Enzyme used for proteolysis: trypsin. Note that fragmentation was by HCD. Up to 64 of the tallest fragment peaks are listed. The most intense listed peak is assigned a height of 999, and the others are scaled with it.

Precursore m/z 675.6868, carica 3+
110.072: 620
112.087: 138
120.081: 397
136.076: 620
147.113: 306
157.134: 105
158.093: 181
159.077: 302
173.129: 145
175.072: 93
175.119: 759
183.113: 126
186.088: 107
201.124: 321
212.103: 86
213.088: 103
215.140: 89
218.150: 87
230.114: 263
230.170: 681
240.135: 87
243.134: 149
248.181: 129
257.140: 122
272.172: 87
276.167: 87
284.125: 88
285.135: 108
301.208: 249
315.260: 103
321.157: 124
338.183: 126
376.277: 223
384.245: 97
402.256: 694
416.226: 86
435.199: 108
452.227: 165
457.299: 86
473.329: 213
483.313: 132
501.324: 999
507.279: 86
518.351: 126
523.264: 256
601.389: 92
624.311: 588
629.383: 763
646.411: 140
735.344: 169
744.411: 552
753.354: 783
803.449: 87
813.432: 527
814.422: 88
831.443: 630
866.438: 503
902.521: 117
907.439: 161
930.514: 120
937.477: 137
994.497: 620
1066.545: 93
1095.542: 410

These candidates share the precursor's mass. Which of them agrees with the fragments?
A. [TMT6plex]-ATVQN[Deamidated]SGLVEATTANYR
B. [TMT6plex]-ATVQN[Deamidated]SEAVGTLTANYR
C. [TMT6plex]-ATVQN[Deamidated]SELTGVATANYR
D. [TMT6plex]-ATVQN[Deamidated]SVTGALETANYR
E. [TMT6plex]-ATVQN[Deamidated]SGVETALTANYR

D, [TMT6plex]-ATVQN[Deamidated]SVTGALETANYR. Count of matched b and y ions: 11 for A, 11 for B, 11 for C, 17 for D and 11 for E.

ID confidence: 98%
Peak identities:
* 175.119 = y1
* 338.183 = y2
* 452.227 = y3
* 523.264 = y4
* 624.311 = y5
* 753.354 = y6
* 866.438 = y7
* 937.477 = y8
* 994.497 = y9
* 1095.542 = y10
* 301.208 = b1
* 402.256 = b2
* 501.324 = b3
* 629.383 = b4
* 744.411 = b5
* 831.443 = b6
* 930.514 = b7
* 158.093 = y1-NH3
* 321.157 = y2-NH3
* 435.199 = y3-NH3
* 735.344 = y6-H2O
* 384.245 = b2-H2O
* 483.313 = b3-H2O
* 813.432 = b6-H2O
* 814.422 = b6-NH3
* 473.329 = a3
* 601.389 = a4
* 803.449 = a6
* 902.521 = a7
* 159.077 = TG internal
* 173.129 = TV-CO internal
* 183.113 = TV-H2O internal
* 186.088 = AN internal
* 201.124 = TV internal
* 212.103 = TGA-H2O internal
* 215.140 = LE-CO internal
* 230.114 = TGA internal
* 243.134 = LE internal
* 112.087 = immonium R-NH3
* 136.076 = immonium Y
* 230.170 = cleaved tag